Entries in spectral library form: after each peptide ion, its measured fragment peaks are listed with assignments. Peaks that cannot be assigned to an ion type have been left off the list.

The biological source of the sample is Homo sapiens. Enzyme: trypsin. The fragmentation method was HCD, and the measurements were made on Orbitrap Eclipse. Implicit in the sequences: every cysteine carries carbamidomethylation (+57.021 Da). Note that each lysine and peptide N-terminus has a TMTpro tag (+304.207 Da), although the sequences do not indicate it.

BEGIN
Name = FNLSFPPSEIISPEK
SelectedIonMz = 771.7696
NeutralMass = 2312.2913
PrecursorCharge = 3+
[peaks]
- (120.080 20) (imm. F)
- (199.107 12) (int. PE-CO)
- (227.101 23) (int. PE)
- (264.133 8) (int. PPS-H2O)
- (282.143 8) (int. PPS)
- (296.123 7) (int. PSE-H2O)
- (305.213 10) (intact tag)
- (314.133 7) (int. PSE)
- (339.210 33) (y3++)
- (411.186 42) (int. PPSE)
- (451.318 51) (y1)
- (452.281 11) (b1)
- (524.269 28) (int. PPSEI)
- (551.326 8) (y7-H2O++)
- (566.323 18) (b2)
- (580.361 20) (y2)
- (637.353 10) (int. PPSEII)
- (651.411 7) (a3)
- (677.412 69) (y3)
- (679.407 24) (b3)
- (700.900 11) (y10++)
- (748.427 28) (b4-H2O)
- (764.444 61) (y4)
- (766.439 46) (b4)
- (877.527 20) (y5)
- (885.511 22) (a5)
- (895.495 39) (b5-H2O)
- (913.506 100) (b5)
- (1323.688 8) (b9)
END
Chance of being right: 99%

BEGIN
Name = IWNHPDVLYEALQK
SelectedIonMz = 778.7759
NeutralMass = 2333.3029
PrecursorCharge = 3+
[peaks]
- (110.071 36) (imm. H)
- (136.075 5) (imm. Y)
- (185.092 7) (int. PD-CO)
- (213.086 29) (int. PD)
- (265.118 6) (int. YE-CO)
- (293.112 5) (int. YE)
- (305.214 23) (intact tag)
- (312.155 39) (int. PDV)
- (350.145 8) (int. HPD)
- (364.150 5) (int. YEA)
- (390.303 10) (a1)
- (418.298 44) (b1)
- (425.239 14) (int. PDVL)
- (428.243 31) (b4++)
- (451.319 46) (y1)
- (525.769 16) (b6-NH3++)
- (534.282 100) (b6++)
- (561.366 5) (y2-H2O)
- (562.351 12) (y2-NH3)
- (579.378 26) (y2)
- (583.816 45) (b7++)
- (604.376 13) (b2)
- (640.358 25) (b8++)
- (690.422 11) (a3)
- (692.461 17) (y3)
- (718.419 70) (b3)
- (721.889 8) (b9++)
- (763.499 16) (y4)
- (786.409 8) (b10++)
- (821.930 6) (b11++)
- (827.483 21) (a4)
- (838.453 6) (b4-NH3)
- (855.477 42) (b4)
- (874.532 5) (y5-H2O)
- (892.541 16) (y5)
- (1055.602 14) (y6)
- (1067.556 6) (b6)
- (1168.688 8) (y7)
END
Chance of being right: 99%

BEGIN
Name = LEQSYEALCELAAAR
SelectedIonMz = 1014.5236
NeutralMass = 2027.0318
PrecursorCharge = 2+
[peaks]
- (136.076 53) (imm. Y)
- (158.092 28) (y1-NH3)
- (175.119 98) (y1)
- (229.129 20) (y2-NH3)
- (300.167 31) (y3-NH3)
- (305.214 91) (intact tag)
- (317.193 30) (y3)
- (364.151 20) (int. YEA)
- (388.230 38) (y4)
- (390.304 54) (a1)
- (403.164 64) (int. LCE)
- (418.299 100) (b1)
- (451.181 24) (int. SYEA)
- (474.201 33) (int. EALC)
- (501.314 97) (y5)
- (519.344 22) (a2)
- (547.341 64) (b2)
- (630.359 24) (y6)
- (675.400 38) (b3)
- (744.420 25) (b4-H2O)
- (762.430 52) (b4)
- (790.387 30) (y7)
- (974.509 68) (y9)
- (1054.533 46) (b6)
- (1125.575 45) (b7)
- (1266.610 25) (y11)
- (1353.643 64) (y12)
- (1481.711 32) (y13)
END
Chance of being right: 99%